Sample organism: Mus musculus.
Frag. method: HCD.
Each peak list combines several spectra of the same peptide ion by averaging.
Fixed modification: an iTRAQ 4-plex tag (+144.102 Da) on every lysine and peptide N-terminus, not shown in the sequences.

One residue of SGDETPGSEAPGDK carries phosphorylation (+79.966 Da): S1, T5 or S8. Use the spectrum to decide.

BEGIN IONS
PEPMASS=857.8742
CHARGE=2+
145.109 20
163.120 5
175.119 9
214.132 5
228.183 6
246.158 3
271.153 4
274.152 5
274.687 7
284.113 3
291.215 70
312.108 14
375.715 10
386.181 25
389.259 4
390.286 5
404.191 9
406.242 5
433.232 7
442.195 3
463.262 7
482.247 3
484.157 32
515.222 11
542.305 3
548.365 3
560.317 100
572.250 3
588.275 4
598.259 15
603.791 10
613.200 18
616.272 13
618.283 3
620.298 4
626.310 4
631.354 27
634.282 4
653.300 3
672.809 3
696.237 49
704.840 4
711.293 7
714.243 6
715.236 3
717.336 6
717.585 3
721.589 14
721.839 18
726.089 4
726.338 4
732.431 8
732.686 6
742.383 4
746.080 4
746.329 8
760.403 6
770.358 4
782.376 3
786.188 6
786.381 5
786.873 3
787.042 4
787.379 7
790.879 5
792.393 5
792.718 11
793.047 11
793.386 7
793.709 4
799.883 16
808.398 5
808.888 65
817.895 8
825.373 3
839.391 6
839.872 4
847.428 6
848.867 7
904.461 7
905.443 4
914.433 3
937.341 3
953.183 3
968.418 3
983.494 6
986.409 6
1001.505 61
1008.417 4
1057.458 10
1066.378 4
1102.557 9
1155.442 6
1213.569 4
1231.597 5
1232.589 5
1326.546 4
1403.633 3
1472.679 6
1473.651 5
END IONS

Ion(s) b1 at 312.108, b3 at 484.157 and b4 at 613.200: match for S1, no match for T5. b3 at 484.157, b4 at 613.200 and y9 at 1001.505 will fit S1 but will not fit S8. The answer is S1, corresponding to S(ph)GDETPGSEAPGDK.

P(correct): 0.99
What each peak is:
291.215,y1
406.242,y2
463.262,y3
560.317,y4
631.354,y5
760.403,y6
847.428,y7
904.461,y8
1001.505,y9
1102.557,y10
1231.597,y11
1403.633,y13
312.108,b1
484.157,b3
613.200,b4
714.243,b5
1155.442,b10
542.305,y4-H2O
742.383,y6-H2O
983.494,y9-H2O
1213.569,y11-H2O
271.153,b2-H3PO4
386.181,b3-H3PO4
515.222,b4-H3PO4
616.272,b5-H3PO4
696.237,b5-H2O
937.341,b8-H2O
986.409,b9-H3PO4
1066.378,b9-H2O
1057.458,b10-H3PO4
1326.546,b13-H3PO4
284.113,a1
808.888,precursor-H3PO4++
848.867,precursor-H2O++
442.195,internal PGSEA
145.109,tag ion
715.236,b5 13C
1232.589,y11 13C